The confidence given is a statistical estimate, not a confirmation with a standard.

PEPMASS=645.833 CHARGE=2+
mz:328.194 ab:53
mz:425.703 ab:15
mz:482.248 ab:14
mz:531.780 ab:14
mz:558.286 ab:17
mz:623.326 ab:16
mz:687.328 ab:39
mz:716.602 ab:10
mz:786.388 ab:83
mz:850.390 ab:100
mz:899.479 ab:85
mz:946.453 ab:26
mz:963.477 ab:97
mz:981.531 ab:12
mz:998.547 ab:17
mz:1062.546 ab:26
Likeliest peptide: DLVIYEM[+15.9949]HVR (high, 99%)
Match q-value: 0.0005
Residues whose order the peaks leave open: D1-L2, M7-R10
Explained peaks:
ion	m/z
b3	328.194
y6++	425.703
y7++	482.248
y8++	531.780
y4	558.286
y5-CH4SO	623.326
y5	687.328
y6	850.390
y7-CH4SO	899.479
y7-NH3	946.453
y7	963.477
y8-CH4SO	998.547
y8	1062.546

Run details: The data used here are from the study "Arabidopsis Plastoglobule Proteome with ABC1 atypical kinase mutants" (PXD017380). Sample species: Arabidopsis thaliana. The sample: strain: Col-0; time: 2.5 weeks growth; medium: soil, 16 hour photoperiod. Peptides were generated by digestion with trypsin. Acquisition instrument: Q Exactive.